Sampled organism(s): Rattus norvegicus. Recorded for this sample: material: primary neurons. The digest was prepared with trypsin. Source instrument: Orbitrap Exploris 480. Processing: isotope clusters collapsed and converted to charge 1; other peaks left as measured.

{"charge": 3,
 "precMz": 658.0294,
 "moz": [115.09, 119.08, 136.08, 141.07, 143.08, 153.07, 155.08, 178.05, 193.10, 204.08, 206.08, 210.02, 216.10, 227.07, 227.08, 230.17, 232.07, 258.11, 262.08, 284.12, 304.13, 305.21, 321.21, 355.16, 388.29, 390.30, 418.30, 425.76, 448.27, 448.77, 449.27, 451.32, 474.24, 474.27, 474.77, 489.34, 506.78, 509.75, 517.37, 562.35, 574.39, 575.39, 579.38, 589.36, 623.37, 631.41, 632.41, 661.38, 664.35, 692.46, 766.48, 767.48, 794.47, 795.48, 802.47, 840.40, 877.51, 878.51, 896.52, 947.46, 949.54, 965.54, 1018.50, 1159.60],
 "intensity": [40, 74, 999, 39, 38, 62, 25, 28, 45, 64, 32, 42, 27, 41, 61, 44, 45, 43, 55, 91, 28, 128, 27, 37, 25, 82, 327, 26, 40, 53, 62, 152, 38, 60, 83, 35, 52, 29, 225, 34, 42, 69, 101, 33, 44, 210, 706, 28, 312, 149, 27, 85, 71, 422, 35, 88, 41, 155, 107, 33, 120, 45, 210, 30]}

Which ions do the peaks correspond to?
y1 +K(+304.21) = 451.32, y2 +Q = 579.38, y3 +I = 692.46, b3 +(+304.21)-ETE = 664.35, b6 +PGE = 947.46, b7 +A = 1018.50, y2-NH3 = 562.35, int. GEA = 258.11, int. EPG = 284.12, int. PGEA = 355.16, imm(Y) = 136.08, cleaved tag = 305.21

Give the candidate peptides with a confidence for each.
(+304.21)-ETEPGEAYVIQK(+304.21) (90%)